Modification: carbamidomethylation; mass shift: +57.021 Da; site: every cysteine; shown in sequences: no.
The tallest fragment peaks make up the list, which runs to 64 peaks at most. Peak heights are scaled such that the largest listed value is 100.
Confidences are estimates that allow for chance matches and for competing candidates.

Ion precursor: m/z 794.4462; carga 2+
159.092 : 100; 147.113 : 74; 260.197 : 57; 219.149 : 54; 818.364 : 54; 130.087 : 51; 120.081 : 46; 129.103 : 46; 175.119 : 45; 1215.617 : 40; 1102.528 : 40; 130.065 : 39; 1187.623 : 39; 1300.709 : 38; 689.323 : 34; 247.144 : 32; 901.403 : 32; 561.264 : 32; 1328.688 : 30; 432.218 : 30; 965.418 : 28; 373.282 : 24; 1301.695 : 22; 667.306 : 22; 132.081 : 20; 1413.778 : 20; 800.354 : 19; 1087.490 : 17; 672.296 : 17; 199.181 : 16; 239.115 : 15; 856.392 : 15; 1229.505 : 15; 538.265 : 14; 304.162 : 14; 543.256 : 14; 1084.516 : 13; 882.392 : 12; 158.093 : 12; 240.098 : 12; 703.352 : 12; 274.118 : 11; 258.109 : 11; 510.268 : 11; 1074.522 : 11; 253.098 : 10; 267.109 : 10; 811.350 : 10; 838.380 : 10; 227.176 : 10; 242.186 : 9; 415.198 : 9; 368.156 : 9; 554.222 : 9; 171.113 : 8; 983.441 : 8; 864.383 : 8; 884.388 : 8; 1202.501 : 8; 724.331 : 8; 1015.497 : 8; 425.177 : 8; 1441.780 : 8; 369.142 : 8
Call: VFEGNRPTNSILLK 0.98
Modifications: none
Formula: C71H118N20O21
Calculated mass: 1586.8780 Da
Mass error: -0.1 ppm
Intensity explained: 45%
Backbone bonds with an ion: 7 of 13
Protein: Glucose-6-phosphate isomerase (pgi, B4EYR8)
Observed mass: 1586.878 Da
Identified fragments: 120.081: immonium F, 129.103: y(1)-H2O, 130.087: y(1)-NH3, 147.113: y(1), 219.149: a(2), 242.186: y(2)-H2O, 247.144: b(2), 260.197: y(2), 373.282: y(3), 415.198: b(4)-H2O, 543.256: b(10)-NH3^2+, 703.352: b(6), 1015.497: b(9), 1084.516: b(10)-H2O, 1102.528: b(10), 1187.623: a(11), 1215.617: b(11), 1300.709: a(12), 1328.688: b(12), 1413.778: a(13), 1441.780: b(13)
Probably mixed in: IGETHEGSATMDWM(+15.99)EQEQER [z=3] - 171.113: b(2), 175.119: y(1), 304.162: y(2), 432.218: y(3), 538.265: b(5), 561.264: y(4), 667.306: b(6), 689.323: y(5), 724.331: b(7), 818.364: y(6), 882.392: b(9), 983.441: b(10), 1229.505: b(12)

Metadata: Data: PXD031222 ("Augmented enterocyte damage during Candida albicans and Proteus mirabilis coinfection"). The study's record names Candida albicans and Proteus mirabilis HI4320. Sample details: strain: HI4320; medium: KBM cell culture medium; treatment: none (unconditioned medium); time: 5 h. The enzyme used for digestion was trypsin. Data acquired on Q Exactive HF.